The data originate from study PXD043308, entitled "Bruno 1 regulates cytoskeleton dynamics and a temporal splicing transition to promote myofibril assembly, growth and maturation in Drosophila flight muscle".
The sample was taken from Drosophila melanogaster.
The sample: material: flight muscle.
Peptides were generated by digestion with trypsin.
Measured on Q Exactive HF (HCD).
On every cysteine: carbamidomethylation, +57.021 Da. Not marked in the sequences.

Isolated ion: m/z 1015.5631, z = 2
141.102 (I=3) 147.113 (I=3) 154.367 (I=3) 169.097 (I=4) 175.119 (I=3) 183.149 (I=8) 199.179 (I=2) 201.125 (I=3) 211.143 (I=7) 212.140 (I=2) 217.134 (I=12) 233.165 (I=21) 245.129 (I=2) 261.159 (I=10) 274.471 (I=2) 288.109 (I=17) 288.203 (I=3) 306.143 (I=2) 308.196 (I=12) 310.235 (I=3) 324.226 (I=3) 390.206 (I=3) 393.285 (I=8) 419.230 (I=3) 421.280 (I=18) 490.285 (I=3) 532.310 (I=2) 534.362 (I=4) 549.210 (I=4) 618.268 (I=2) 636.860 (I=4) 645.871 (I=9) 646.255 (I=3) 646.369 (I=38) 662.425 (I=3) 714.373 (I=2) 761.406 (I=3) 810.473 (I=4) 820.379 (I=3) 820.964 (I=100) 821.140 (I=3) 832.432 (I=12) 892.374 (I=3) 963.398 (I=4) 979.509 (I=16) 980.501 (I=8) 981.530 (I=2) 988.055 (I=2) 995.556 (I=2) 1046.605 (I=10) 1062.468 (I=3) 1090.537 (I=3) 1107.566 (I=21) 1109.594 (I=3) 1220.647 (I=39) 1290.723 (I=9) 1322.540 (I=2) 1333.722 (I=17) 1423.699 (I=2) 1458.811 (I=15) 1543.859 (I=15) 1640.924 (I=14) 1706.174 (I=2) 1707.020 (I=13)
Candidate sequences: {"FLEPPLILQFADGVAMLR": "very strong"}
Molecular formula: C96H152N22O24S
Precursor error: +2.3 ppm
Share of listed intensity explained: 68%
Cleavages seen: 13 of 17
Precursor neutral mass: 2029.112 Da
Peak annotations: y15^2 = 820.964 | y11 = 1220.647 | y6 = 646.369 | a2 = 233.165 | y10 = 1107.566 | internal-PPLI = 421.280 | y12 = 1333.722 | y9 = 979.509 | y14 = 1543.859 | y15 = 1640.924 | internal-PPL = 308.196 | y8 = 832.432 | b2 = 261.159 | internal-PL-CO = 183.149 | internal-PL = 211.143 | internal-PPLIL = 534.362 | b7 = 810.473 | y1 = 175.119 | y4 = 490.285 | internal-PLI = 324.226 | internal-PPLILQ = 662.425 | y10-NH3 = 1090.537 | b3 = 390.206 | y2 = 288.203 | y7 = 761.406